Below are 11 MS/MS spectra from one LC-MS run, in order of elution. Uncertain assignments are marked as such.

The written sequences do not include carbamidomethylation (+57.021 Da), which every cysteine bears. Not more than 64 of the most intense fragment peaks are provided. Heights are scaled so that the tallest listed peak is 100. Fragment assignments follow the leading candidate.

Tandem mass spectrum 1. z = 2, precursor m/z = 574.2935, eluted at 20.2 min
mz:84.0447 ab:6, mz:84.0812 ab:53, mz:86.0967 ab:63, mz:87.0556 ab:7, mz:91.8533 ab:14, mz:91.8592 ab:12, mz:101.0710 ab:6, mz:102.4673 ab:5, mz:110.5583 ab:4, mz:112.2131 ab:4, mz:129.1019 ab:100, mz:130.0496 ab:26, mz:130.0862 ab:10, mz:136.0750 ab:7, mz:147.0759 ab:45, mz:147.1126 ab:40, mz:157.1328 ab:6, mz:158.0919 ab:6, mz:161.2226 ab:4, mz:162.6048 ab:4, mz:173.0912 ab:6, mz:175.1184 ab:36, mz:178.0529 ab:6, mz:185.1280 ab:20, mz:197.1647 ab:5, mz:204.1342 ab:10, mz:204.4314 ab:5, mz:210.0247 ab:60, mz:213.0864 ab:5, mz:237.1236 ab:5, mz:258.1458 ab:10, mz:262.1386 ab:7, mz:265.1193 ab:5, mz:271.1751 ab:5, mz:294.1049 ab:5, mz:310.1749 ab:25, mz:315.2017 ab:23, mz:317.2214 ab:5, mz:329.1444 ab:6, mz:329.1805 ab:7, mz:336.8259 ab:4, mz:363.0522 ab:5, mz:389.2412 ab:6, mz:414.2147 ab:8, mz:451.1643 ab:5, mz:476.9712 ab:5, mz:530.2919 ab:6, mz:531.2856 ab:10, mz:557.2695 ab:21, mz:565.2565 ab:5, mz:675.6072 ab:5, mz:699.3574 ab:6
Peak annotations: -
Proposed sequence: unassigned
Neutral mass: 1146.572 Da

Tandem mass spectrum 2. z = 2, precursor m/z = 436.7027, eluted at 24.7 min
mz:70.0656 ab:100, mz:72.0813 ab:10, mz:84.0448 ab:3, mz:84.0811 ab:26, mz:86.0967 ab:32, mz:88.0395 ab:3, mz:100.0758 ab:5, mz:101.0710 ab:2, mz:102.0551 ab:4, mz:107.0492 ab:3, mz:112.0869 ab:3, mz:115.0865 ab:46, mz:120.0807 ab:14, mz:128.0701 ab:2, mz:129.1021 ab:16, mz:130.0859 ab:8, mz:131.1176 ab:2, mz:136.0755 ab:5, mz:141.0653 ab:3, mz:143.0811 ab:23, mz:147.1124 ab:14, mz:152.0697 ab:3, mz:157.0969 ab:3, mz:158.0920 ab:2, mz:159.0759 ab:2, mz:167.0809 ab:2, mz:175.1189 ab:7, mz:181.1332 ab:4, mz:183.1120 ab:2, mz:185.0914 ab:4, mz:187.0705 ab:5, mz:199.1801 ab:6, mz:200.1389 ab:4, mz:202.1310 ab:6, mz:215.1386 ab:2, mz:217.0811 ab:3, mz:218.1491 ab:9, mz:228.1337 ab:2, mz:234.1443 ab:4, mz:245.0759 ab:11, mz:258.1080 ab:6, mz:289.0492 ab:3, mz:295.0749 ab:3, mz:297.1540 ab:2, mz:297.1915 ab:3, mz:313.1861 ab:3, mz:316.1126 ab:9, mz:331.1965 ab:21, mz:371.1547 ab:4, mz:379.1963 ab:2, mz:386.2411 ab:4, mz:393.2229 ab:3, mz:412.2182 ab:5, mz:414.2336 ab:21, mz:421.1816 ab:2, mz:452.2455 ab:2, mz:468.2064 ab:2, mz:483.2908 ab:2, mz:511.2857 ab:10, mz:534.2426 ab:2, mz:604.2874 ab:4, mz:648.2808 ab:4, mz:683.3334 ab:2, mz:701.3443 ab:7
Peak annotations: -
Proposed sequence: none found
Neutral mass: 871.391 Da

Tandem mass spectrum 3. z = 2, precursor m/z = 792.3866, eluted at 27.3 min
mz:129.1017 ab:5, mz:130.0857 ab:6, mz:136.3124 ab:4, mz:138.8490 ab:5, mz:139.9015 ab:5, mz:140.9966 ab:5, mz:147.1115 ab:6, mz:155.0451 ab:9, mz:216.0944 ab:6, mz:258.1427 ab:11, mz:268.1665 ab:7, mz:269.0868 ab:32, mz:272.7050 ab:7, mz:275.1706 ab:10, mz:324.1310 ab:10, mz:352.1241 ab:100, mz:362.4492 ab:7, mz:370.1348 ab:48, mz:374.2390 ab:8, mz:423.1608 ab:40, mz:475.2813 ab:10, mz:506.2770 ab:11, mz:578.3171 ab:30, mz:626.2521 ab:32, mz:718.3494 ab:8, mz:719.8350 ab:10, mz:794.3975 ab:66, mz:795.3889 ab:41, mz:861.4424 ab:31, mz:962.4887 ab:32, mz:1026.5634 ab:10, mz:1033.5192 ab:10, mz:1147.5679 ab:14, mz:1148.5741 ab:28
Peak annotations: -
Proposed sequence: unassigned
Neutral mass: 1582.759 Da

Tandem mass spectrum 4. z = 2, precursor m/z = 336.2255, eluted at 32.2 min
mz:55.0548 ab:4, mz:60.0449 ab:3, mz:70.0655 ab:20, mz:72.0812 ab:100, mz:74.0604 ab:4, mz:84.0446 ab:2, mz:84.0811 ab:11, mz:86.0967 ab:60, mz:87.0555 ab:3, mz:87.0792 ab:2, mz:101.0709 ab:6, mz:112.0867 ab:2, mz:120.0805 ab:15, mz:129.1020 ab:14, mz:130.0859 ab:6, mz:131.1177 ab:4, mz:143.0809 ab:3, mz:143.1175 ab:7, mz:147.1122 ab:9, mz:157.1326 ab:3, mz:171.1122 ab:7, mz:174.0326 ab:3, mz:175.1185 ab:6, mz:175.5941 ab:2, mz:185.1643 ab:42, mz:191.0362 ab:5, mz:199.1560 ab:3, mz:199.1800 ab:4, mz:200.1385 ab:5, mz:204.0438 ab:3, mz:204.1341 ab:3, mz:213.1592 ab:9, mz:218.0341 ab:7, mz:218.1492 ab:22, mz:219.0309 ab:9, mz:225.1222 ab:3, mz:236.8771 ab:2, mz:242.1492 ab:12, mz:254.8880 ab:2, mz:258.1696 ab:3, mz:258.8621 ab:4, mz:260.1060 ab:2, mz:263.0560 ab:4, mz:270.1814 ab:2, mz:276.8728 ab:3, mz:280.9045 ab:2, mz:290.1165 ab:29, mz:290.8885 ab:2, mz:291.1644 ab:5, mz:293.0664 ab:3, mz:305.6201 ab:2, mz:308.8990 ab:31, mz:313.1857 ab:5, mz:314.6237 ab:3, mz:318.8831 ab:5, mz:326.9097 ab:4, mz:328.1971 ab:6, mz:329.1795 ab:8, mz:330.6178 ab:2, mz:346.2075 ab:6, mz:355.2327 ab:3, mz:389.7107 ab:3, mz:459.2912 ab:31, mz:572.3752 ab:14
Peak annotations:
147.1122 y1+
218.1492 y2+
346.2075 y4+
459.2912 y5+
572.3752 y6+
213.1592 b2+
129.1020 y1-H2O+
130.0859 y1-NH3+
200.1385 y2-H2O+
328.1971 y4-H2O+
329.1795 y4-NH3+
185.1643 a2+
143.0809 AA internal
143.1175 LG-CO internal
171.1122 LG internal
242.1492 LGA internal
313.1857 LGAA internal
355.2327 ILGA internal
72.0812 immonium V
84.0811 immonium K-NH3
86.0967 immonium L/I
Proposed sequence: VILGAAK (prob. 80%)
Neutral mass: 670.436 Da

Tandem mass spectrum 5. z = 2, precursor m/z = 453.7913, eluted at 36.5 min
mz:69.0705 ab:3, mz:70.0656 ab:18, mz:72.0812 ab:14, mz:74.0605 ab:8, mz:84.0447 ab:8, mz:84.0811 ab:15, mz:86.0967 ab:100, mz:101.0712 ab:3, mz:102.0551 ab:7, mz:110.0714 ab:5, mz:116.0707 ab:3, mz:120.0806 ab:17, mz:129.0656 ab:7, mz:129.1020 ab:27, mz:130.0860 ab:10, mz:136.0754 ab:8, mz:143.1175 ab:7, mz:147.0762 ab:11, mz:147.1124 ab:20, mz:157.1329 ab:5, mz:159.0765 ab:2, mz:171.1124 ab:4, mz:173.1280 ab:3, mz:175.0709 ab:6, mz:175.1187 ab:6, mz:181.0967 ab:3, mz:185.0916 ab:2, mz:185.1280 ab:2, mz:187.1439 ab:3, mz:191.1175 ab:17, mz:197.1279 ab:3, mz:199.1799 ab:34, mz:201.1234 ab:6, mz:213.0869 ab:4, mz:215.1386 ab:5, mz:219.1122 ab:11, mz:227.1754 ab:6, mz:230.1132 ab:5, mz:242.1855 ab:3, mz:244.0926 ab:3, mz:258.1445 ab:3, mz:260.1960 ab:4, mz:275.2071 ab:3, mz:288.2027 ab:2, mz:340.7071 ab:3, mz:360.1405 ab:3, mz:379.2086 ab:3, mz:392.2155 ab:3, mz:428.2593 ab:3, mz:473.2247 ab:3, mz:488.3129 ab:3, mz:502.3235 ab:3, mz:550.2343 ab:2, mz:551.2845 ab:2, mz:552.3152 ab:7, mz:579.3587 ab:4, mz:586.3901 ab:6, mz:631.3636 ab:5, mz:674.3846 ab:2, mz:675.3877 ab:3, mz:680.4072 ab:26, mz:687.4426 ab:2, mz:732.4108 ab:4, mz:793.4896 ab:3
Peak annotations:
147.1124 y1+
579.3587 y4+
680.4072 y5+
340.7071 y5++
793.4896 y6+
227.1754 b2+
129.1020 y1-H2O+
130.0860 y1-NH3+
199.1799 a2+
187.1439 IT-CO internal
197.1279 IT-H2O internal
215.1386 IT internal
74.0605 immonium T
84.0811 immonium K-NH3
86.0967 immonium L/I
136.0754 immonium Y
Proposed sequence: IITYIRK (prob. 40%); else LLTYIRK (prob. 5%)
Neutral mass: 905.568 Da

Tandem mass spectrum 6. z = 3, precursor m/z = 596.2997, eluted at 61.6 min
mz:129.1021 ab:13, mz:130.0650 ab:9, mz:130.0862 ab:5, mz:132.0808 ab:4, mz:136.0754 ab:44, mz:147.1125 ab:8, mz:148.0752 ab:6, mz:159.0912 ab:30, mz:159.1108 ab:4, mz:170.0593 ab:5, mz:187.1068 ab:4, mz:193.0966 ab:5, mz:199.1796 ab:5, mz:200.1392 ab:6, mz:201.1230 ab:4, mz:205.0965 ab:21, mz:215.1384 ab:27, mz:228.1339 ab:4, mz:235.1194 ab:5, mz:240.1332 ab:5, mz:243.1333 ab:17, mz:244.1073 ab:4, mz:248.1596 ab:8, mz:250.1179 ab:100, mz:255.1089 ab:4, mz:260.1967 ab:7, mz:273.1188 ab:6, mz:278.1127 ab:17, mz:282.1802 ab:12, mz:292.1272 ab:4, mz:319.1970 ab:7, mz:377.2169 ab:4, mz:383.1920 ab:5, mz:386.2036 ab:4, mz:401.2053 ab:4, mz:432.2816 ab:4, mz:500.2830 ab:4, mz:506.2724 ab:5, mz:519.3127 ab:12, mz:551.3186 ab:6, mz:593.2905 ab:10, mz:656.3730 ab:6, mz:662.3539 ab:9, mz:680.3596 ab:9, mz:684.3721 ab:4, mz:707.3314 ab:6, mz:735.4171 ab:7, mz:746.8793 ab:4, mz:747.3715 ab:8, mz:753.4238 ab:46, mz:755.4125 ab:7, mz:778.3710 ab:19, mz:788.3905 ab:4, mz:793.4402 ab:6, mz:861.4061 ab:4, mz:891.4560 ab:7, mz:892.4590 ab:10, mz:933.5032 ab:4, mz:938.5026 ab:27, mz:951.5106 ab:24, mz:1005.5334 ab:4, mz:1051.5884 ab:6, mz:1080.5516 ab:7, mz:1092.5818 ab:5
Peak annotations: -
Proposed sequence: none found
Neutral mass: 1785.877 Da

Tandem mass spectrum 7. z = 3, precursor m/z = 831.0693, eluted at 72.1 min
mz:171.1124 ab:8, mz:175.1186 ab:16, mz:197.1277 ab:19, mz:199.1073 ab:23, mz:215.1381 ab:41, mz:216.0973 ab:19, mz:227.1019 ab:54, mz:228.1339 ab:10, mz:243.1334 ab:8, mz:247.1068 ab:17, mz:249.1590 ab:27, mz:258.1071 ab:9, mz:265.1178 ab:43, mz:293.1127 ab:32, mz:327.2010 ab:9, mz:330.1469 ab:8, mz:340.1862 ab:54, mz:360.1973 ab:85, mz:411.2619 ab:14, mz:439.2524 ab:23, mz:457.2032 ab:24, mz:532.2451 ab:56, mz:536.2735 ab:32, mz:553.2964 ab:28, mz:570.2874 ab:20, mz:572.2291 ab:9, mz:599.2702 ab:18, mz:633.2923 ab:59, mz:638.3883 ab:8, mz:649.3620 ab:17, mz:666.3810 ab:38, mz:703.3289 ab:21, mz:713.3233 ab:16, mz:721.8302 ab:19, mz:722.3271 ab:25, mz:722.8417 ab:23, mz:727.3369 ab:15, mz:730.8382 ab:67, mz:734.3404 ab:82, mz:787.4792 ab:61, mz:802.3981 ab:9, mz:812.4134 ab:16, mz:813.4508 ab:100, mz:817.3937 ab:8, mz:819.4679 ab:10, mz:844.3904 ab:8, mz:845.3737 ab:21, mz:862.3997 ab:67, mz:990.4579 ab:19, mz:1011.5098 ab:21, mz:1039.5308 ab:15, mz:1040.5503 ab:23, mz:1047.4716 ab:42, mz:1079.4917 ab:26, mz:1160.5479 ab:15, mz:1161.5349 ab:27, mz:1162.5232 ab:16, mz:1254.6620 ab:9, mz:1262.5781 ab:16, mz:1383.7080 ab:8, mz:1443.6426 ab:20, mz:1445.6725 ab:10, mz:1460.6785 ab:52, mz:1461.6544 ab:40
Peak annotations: -
Proposed sequence: unidentified
Neutral mass: 2490.186 Da

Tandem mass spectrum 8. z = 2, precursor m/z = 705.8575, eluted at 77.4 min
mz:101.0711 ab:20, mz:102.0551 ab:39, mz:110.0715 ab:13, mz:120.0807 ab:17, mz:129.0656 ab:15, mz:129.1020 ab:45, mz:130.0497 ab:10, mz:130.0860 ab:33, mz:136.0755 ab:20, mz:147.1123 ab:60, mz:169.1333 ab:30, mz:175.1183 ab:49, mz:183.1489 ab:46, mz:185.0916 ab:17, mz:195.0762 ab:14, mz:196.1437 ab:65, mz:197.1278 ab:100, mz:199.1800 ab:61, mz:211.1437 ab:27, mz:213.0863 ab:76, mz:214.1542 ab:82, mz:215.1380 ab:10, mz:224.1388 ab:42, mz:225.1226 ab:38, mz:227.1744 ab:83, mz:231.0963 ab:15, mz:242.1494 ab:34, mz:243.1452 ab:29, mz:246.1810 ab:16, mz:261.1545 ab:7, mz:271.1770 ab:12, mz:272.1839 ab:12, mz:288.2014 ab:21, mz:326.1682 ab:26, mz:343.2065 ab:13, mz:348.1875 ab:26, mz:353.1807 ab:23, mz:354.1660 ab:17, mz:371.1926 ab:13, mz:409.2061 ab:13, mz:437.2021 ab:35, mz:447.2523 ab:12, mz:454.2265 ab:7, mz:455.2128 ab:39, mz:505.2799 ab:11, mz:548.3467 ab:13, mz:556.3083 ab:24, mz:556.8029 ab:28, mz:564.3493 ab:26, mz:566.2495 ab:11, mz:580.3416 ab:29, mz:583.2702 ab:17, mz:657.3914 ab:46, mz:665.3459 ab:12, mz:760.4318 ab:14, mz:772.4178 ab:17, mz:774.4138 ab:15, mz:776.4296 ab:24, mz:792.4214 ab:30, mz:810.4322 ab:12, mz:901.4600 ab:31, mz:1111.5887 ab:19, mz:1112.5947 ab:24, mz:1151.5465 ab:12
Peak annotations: -
Proposed sequence: no reliable match
Neutral mass: 1409.700 Da

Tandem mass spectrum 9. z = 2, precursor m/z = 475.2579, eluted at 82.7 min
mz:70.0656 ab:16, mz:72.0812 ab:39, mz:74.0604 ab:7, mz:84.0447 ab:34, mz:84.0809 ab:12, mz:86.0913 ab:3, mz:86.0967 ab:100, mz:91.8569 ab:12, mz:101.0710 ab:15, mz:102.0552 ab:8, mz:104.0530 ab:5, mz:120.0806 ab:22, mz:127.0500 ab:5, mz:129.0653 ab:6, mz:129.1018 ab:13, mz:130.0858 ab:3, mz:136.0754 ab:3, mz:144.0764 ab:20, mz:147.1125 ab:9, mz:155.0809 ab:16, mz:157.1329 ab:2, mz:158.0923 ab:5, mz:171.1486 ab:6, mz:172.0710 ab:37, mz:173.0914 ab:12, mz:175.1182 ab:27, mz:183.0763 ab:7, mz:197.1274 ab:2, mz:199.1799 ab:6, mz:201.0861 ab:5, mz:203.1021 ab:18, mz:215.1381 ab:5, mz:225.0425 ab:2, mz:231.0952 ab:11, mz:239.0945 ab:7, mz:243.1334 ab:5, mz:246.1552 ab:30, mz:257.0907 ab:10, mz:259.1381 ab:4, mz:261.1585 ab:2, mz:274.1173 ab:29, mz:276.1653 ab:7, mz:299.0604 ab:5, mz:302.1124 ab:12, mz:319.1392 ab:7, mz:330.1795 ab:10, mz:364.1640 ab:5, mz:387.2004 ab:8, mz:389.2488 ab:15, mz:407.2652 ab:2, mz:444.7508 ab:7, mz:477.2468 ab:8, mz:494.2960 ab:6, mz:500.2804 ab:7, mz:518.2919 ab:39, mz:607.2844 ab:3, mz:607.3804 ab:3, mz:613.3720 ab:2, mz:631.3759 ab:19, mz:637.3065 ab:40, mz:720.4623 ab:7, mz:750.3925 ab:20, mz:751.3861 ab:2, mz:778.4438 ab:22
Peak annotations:
175.1182 y1+
518.2919 y4+
631.3759 y5+
778.4438 y6+
172.0710 b2+
319.1392 b3+
158.0923 y1-NH3+
387.2004 y3-H2O+
500.2804 y4-H2O+
302.1124 b3-NH3+
144.0764 a2+
74.0604 immonium T
84.0447 immonium E-H2O
86.0967 immonium L/I
102.0552 immonium E
120.0806 immonium F
Proposed sequence: GNFIITER (prob. 60%)
Neutral mass: 948.501 Da
Likely also present: TELISFLK, charge 2, m/z 475.78; its peaks: y1+ 147.1125, b2+ 231.0952, y3+ 407.2652, y4+ 494.2960, y5+ 607.3804, y6+ 720.4623

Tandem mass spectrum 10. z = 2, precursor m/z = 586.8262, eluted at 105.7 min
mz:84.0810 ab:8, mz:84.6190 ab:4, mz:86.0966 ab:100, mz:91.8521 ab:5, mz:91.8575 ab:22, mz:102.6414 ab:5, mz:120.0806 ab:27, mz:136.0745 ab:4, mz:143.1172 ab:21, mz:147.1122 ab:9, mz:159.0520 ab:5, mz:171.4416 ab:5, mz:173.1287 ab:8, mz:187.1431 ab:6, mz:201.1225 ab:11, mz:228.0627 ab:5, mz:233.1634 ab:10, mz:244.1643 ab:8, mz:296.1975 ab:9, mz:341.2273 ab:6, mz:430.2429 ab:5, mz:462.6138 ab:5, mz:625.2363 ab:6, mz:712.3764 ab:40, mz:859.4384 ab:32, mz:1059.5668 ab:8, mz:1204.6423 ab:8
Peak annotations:
712.3764 y5+
859.4384 y6+
1059.5668 y8+
201.1225 b2+
296.1975 b3-H2O+
173.1287 a2+
86.0966 immonium L/I
120.0806 immonium F
136.0745 immonium Y
Proposed sequence: LSLFYNIFR (prob. 80%)
Neutral mass: 1171.638 Da

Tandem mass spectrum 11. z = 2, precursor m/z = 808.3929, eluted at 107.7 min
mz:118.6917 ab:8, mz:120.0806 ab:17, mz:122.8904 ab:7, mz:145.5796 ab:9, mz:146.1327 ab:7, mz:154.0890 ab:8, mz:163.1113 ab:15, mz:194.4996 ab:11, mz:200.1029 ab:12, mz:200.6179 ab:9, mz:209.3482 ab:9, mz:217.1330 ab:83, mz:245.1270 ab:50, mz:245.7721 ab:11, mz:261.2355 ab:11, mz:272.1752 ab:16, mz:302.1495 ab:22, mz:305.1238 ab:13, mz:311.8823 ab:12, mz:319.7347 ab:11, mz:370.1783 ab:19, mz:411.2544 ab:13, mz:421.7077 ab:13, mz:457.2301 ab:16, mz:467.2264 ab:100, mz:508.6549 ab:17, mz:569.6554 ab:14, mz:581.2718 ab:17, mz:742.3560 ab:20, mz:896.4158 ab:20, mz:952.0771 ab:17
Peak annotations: -
Proposed sequence: no reliable match
Neutral mass: 1614.771 Da

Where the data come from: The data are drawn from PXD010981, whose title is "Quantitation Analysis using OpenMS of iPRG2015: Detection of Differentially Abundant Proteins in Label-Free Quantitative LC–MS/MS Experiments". Sample: Saccharomyces cerevisiae. Sample details: strain: S288c (ATCC 204508); material: tryptic digest of whole cells with spiked-in protein digests; spike-in mixture: sample 1. The digesting enzyme was trypsin. Recorded with HCD fragmentation (instrument: Q Exactive).